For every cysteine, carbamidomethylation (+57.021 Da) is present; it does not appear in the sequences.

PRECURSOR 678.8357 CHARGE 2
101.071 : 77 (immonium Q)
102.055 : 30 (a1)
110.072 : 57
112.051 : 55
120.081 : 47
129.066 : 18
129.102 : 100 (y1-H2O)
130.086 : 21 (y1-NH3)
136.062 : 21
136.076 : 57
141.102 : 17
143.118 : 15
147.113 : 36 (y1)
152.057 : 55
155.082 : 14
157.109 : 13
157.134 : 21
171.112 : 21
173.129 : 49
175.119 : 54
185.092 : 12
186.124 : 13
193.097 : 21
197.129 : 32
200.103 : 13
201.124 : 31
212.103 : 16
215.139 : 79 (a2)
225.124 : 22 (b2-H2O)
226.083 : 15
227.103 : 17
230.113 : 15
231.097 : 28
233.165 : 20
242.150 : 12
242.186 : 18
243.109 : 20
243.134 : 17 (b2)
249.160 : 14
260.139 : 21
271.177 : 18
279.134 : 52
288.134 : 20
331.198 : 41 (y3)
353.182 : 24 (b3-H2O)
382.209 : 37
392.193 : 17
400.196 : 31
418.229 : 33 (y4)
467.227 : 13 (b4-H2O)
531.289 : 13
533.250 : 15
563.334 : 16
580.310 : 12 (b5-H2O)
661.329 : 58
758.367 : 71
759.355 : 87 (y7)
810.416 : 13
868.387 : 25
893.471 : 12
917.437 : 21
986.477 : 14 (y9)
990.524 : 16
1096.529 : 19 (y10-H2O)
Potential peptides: {"EIQNLPEN(deam)SPSK": "near certain, 98%"}
Modified residues: deamidation on N8 | Chemical formula: C57H93N15O23 | Calculated monoisotopic mass: 1355.6569 Da | Mass error: -0.0 ppm | Explained intensity: 33% | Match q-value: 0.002 | From protein: ERO1-like protein beta (Ero1b, Q8R2E9) | Location: 419-430 | Species: Mus musculus | Measured neutral mass: 1355.657 Da | Stretches of unproven order: E1-I2, N4-L5, P6-N8, P10-S11

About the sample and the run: The sample comes from Mus musculus. Conditions of this sample: strain: NOD; material: pancreatic islets. Digestion protease: trypsin. MS/MS acquired on timsTOF. Peaks come from MaxQuant's processed lists, in which most multiply charged fragments are given as 1+.